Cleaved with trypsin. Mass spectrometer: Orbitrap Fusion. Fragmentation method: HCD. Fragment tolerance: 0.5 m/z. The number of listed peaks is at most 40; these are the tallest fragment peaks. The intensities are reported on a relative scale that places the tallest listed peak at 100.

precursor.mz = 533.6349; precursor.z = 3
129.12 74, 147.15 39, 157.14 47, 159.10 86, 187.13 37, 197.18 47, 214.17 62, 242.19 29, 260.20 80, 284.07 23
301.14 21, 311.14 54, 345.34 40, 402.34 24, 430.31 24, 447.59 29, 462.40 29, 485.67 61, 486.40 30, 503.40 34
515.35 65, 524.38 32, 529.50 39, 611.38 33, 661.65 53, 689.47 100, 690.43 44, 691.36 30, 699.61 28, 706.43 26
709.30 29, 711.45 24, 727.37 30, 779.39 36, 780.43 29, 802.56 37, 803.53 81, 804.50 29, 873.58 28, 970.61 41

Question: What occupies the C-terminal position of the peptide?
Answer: K, that is, lysine.

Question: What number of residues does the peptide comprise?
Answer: The peptide has 14 residues.

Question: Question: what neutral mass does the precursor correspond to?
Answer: 1597.883 Da, from (m/z − 1.00728) × 3.

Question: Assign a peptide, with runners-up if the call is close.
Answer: QIWNSPAISVKDLK
Est. probability: 99%

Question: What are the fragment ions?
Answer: 147.15 = y1; 260.20 = y2; 503.40 = y4; 689.47 = y6; 345.34 = y6++; 802.56 = y7; 873.58 = y8; 970.61 = y9; 485.67 = y9++; 529.50 = y10++; 242.19 = b2; 129.12 = y1-H2O; 709.30 = b6-NH3; 214.17 = a2; 159.10 = imm(W); 690.43 = y6 isotope

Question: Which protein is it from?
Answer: Ribosomal oxygenase 2 (RIOX2, Q8IUF8), residues 429 to 442.